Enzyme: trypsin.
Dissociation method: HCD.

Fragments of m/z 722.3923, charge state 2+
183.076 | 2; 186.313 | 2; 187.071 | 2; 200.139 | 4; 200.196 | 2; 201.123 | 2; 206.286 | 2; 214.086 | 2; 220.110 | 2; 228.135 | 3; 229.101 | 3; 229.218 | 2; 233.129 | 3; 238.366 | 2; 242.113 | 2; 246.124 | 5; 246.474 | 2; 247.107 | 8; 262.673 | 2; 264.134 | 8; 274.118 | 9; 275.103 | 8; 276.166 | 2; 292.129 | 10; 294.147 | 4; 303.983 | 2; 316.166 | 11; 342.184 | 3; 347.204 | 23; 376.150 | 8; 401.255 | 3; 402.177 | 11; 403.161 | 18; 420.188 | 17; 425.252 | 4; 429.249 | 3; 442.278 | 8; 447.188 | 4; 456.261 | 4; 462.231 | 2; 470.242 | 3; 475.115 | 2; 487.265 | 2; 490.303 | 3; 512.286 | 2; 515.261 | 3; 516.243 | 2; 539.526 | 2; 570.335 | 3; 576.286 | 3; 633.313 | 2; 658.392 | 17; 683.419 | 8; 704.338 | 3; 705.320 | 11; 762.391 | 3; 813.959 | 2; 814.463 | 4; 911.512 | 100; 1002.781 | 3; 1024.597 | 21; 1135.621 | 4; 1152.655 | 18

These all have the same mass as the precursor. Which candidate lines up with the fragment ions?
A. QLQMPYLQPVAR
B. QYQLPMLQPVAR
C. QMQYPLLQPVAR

QYQLPMLQPVAR, choice B. Ion types: b and y; matched: 3 for A, 10 for B and 3 for C.

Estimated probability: 99%
Fragment matches:
229.101 → internal PM
264.134 → a(2)
274.118 → b(2)-H2O
275.103 → b(2)-NH3
292.129 → b(2)
342.184 → internal LPM
402.177 → b(3)-H2O
403.161 → b(3)-NH3
420.188 → b(3)
425.252 → y(4)-NH3
442.278 → y(4)
456.261 → y(8)^2
470.242 → internal QLPM
515.261 → b(4)-H2O
516.243 → b(4)-NH3
570.335 → y(5)
683.419 → y(6)
814.463 → y(7)
911.512 → y(8)
1024.597 → y(9)
1135.621 → y(10)-NH3
1152.655 → y(10)